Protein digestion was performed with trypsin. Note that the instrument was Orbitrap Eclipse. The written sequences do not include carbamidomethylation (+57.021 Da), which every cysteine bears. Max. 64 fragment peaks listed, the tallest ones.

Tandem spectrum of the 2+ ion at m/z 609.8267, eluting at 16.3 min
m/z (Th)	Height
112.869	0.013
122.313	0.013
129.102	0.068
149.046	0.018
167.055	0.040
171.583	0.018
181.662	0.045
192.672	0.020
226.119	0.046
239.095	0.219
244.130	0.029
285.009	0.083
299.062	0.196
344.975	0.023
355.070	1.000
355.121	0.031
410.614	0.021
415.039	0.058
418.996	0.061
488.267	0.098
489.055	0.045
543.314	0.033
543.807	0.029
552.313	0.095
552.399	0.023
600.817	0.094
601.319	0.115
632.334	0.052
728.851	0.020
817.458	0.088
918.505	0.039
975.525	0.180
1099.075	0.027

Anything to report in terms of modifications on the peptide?
No.

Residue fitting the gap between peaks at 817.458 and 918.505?
The interval measures 101.047 and matches threonine (T), residue mass 101.048.

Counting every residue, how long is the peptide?
A total of 11 residues.

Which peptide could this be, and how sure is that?
DKGTGKENTIR
ID confidence: 99%

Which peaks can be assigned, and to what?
[(226.119, "b(2)-H2O"), (244.130, "b(2)"), (488.267, "y(9) 2+"), (543.314, "y(10)-H2O 2+"), (543.807, "y(10)-NH3 2+"), (552.313, "y(10) 2+"), (600.817, "parent-H2O 2+"), (601.319, "parent-NH3 2+"), (632.334, "y(5)"), (817.458, "y(7)"), (918.505, "y(8)"), (975.525, "y(9)")]

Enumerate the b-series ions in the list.
b2.

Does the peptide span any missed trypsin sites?
Missed sites: 2, after K2 and K6.

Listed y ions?
y5, y7, y8, y9 and y10.

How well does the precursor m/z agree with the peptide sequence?
Calc. m/z 609.8255, error +2.0 ppm.